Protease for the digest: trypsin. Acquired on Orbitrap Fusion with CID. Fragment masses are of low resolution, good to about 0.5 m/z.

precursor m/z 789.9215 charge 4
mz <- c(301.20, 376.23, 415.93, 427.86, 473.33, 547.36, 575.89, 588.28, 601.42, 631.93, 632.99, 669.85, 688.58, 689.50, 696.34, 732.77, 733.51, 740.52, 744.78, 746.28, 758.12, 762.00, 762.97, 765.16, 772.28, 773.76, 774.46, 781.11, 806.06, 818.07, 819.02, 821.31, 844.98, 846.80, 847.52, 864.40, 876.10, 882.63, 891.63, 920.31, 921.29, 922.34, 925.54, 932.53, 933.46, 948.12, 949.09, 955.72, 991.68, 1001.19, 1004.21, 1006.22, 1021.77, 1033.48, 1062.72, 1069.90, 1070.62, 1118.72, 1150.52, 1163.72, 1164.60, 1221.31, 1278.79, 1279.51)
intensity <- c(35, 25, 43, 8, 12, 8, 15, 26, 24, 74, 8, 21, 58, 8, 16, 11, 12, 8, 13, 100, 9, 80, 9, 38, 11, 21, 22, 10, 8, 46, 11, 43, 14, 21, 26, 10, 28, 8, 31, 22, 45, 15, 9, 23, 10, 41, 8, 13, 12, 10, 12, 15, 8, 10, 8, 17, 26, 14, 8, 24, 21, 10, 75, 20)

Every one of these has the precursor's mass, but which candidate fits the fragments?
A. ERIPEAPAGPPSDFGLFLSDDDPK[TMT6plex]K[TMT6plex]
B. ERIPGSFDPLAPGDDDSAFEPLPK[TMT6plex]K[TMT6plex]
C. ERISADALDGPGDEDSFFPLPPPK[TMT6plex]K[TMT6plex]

A, which is ERIPEAPAGPPSDFGLFLSDDDPK[TMT6plex]K[TMT6plex]. Matches among the b and y ions: 27 for A, 6 for B and 7 for C.

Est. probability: 99%
Annotated peaks: 376.23 [y1], 415.93 [y3^2], 473.33 [y4^2], 631.93 [y7^2], 688.58 [y8^2], 696.34 [b6], 732.77 [b14^2], 733.51 [y2], 746.28 [y16^3], 765.16 [y17^3], 818.07 [b16^2], 821.31 [y19^3], 844.98 [y20^3], 864.40 [b8], 882.63 [b17-H2O^2], 891.63 [b17^2], 920.31 [y22^3 or y12^2], 948.12 [b18^2], 991.68 [b19^2], 1021.77 [y14^2], 1118.72 [y16^2]